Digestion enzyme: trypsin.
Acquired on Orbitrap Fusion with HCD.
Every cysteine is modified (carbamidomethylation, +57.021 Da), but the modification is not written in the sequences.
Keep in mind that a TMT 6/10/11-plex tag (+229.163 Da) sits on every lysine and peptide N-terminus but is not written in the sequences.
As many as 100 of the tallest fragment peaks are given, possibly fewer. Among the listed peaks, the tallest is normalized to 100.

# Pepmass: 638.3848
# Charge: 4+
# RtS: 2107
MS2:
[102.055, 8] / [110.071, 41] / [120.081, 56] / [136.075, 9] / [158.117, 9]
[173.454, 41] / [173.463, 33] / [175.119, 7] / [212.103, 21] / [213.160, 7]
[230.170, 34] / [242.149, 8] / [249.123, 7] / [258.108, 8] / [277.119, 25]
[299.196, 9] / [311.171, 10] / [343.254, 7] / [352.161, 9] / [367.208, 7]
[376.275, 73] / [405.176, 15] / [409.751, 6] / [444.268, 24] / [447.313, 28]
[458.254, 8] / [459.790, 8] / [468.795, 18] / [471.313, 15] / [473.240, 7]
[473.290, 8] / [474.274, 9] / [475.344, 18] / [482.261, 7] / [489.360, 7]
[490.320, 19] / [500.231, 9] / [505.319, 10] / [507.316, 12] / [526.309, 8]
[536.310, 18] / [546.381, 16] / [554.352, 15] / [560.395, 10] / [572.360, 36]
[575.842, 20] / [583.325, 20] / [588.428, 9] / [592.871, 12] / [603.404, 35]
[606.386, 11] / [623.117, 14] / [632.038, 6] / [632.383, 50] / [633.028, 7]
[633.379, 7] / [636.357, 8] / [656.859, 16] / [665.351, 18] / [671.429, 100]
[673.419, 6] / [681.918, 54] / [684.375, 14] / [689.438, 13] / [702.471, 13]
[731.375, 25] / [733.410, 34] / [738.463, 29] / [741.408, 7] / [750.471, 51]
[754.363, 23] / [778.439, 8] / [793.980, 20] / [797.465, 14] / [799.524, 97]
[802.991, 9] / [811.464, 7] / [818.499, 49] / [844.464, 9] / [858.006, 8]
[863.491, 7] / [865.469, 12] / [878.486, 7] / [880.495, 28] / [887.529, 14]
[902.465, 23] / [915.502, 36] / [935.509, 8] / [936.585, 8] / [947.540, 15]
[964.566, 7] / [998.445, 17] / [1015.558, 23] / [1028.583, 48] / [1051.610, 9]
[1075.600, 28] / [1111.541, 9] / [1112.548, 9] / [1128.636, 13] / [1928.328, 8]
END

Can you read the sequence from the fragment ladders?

The precursor has m/z 638.3848 and charge 4+, which gives a neutral mass of 2549.510 Da.

For the y series, read from the C-terminus and start from water plus a proton (19.018):
y1 376.275: +357.257 = K(+229.16)
y2 475.344: +99.069 = V
y3 588.428: +113.084 = L/I
y4 702.471: +114.043 = N
y5 799.524: +97.053 = P
y6 936.585: +137.061 = H
y7 1051.610: +115.025 = D
From the final y ion to the full peptide (MH+): 1498.91 = an open gap

b ladder as read from the N-terminus, with a proton (1.007) as the base:
b1 343.254: +342.247 = L/I with the terminal +229.16
b2 471.313: +128.059 = Q
b3 572.360: +101.047 = T
b4 671.429: +99.069 = V
b5 818.499: +147.070 = F
b6 947.540: +129.041 = E
b7 1075.600: +128.060 = Q

Joining the ladders at b 1075.600 and y 1051.610: 424.31 = an open gap

Sequence with mass gaps: LQTVFEQ[424.31 Da]DHPNLVK. Leu and Ile weigh the same, so both are written L.

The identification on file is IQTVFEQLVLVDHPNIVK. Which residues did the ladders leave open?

The gap of 424.31 is LVLV, calculated 424.305.
Total: 2549.499 Da calculated, 2549.510 Da from the precursor.

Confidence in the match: near certain
Matched peaks: immonium E (102.055), immonium H (110.071), immonium F (120.081), internal PN (212.103), internal LV (213.160), cleaved tag (230.170), internal QL (242.149), internal FE-28 (249.123), internal EQ (258.108), internal FE (277.119), b1 (343.254), internal VDH (352.161), y1 (376.275), internal FEQ (405.176), y6(2+) (468.795), b2 (471.313), y2 (475.344), y7(2+) (526.309), b3-18 (554.352), b3 (572.360), y8(2+) (575.842), y3 (588.428), y9(2+) (632.383), b4 (671.429), y10(2+) (681.918), y4 (702.471), y11(2+) (738.463), y12-17(2+) (793.980), y5 (799.524), b5 (818.499), y13-18(2+) (858.006), y6 (936.585), b6 (947.540), y7 (1051.610), b7 (1075.600)
Probable second peptide in the scan: DALSDLALHFLNK [z=3] - y2 (490.320), y3 (603.404), b5 (731.375), y4 (750.471), b6 (844.464), y5 (887.529), b7 (915.502), b8 (1028.583)